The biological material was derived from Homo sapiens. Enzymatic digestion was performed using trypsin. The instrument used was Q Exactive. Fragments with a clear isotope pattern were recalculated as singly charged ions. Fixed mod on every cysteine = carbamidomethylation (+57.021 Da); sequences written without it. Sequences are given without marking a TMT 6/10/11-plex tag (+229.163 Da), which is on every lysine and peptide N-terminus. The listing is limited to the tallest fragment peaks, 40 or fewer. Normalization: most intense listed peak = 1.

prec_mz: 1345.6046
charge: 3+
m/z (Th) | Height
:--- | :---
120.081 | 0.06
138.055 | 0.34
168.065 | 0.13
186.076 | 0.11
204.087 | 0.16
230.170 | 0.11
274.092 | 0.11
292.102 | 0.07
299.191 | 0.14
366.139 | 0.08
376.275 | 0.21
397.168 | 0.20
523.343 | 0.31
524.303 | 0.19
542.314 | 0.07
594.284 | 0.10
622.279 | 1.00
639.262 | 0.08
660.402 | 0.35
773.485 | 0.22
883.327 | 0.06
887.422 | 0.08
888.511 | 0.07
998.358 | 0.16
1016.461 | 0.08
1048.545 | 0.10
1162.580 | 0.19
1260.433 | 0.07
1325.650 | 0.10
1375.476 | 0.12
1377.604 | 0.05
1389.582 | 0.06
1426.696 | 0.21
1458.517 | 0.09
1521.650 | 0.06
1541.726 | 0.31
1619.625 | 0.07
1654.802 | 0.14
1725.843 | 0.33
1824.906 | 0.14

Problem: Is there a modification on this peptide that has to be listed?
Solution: Modified: yes (phosphorylation on S1).

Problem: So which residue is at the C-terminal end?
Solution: K, lysine.

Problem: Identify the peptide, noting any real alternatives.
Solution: S(+79.97)PQPPAEEDEDDFDDTLVAIDTYNCDLHFK (almost certain)

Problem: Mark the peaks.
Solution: immonium F = 120.08 | tag ion = 230.17 | y1 = 376.28 | b1 = 397.17 | y2 = 523.34 | b3-H3PO4 = 524.30 | a3 = 594.28 | b3 = 622.28 | internal PPAEED = 639.26 | y3 = 660.40 | y4 = 773.49 | b6 = 887.42 | y5 = 888.51 | b7 = 1016.46 | y6 = 1048.55 | y7 = 1162.58 | y8 = 1325.65 | b10 = 1389.58 | y9 = 1426.70 | b12-H3PO4 = 1521.65 | y10 = 1541.73 | b12 = 1619.63 | y11 = 1654.80 | y12 = 1725.84 | y13 = 1824.91